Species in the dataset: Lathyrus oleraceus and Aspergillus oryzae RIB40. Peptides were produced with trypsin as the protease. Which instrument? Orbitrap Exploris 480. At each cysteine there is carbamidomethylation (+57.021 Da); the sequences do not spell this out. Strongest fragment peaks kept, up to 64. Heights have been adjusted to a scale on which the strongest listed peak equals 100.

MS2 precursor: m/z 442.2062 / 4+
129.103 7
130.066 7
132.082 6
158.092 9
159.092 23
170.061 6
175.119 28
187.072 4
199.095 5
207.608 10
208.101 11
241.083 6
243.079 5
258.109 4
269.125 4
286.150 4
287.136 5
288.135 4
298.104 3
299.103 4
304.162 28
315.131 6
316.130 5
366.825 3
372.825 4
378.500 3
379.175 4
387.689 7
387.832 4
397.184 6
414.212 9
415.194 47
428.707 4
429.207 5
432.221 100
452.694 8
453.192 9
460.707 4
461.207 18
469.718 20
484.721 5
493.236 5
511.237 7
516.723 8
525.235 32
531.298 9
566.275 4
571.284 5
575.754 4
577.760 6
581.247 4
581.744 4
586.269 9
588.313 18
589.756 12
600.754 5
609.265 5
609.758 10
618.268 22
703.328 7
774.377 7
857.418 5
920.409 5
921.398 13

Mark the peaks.
y1 +R 175.12
y2 +E 304.16
y3 +Q 432.22
y5 +GV 588.31
b2 +WE 316.13
b3 +H 453.19
b4 +L 566.28
b5 +H 703.33
b6 +A 774.38
b6^2 387.69
b7 +M(ox) 921.40
b7^2 461.21
b8^2 +Q 525.24
b9^2 +E 589.76
b10^2 +G 618.27
y1-NH3 158.09
y2-H2O 286.15
y2-NH3 287.14
y3-H2O 414.21
y3-NH3 415.19
y3-H2O^2 207.61
y3-NH3^2 208.10
y5-NH3 571.28
b8-NH3^2 516.72
b9-NH3^2 581.25
b10-H2O^2 609.27
b10-NH3^2 609.76
a2 288.14
EG internal 187.07
QE internal 258.11
QEG internal 315.13
imm(W) 159.09
b9-NH3^2 iso1 581.74

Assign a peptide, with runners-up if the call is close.
WEHLHAM(ox)QEGVQER
Chance of being right: 99%
Other possibilities: -

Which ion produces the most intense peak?
The peak at m/z 432.221 is assigned to y3, which represents the last 3 residues (QER), charge 1+.

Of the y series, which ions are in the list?
y1, y2, y3 and y5.